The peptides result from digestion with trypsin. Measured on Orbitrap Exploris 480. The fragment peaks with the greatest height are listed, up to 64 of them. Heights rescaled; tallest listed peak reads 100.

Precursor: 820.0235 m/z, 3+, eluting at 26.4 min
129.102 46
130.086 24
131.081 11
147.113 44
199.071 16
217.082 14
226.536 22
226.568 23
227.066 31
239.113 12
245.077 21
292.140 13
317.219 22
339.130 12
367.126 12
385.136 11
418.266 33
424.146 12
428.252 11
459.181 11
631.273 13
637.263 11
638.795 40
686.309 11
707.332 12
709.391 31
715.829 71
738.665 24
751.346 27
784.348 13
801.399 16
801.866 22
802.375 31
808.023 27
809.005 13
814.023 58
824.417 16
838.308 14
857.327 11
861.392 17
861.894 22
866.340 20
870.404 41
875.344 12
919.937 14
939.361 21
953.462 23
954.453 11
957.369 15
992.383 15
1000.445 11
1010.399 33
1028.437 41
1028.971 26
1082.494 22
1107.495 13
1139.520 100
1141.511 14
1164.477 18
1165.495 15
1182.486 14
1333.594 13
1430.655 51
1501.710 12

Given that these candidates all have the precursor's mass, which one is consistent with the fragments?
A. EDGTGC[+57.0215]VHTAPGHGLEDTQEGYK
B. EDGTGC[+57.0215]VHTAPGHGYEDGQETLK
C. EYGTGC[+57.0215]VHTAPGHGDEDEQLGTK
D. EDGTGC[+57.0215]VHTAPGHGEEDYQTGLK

Best fit: D

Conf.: 99%
Fragment matches:
ion	m/z
y1	147.113
y3	317.219
y4	418.266
y6	709.391
y7	824.417
y8	953.462
y9	1082.494
y10	1139.520
y11^2+	638.795
y12	1333.594
y13	1430.655
y13^2+	715.829
y14^2+	751.346
y15^2+	801.866
y16^2+	870.404
y17^2+	919.937
y21^2+	1107.495
y21^3+	738.665
b2	245.077
b9	957.369
b12	1182.486
b17^2+	875.344
y1-H2O	129.102
y1-NH3	130.086
y16-H2O^2+	861.392
y16-NH3^2+	861.894
b2-H2O	227.066
b4-H2O	385.136
b8-H2O	838.308
b9-H2O	939.361
b10-H2O	1010.399
b12-H2O	1164.477
b17-H2O^2+	866.340
a2	217.082
p-H2O^3+	814.023
int. HT	239.113
int. PGH	292.140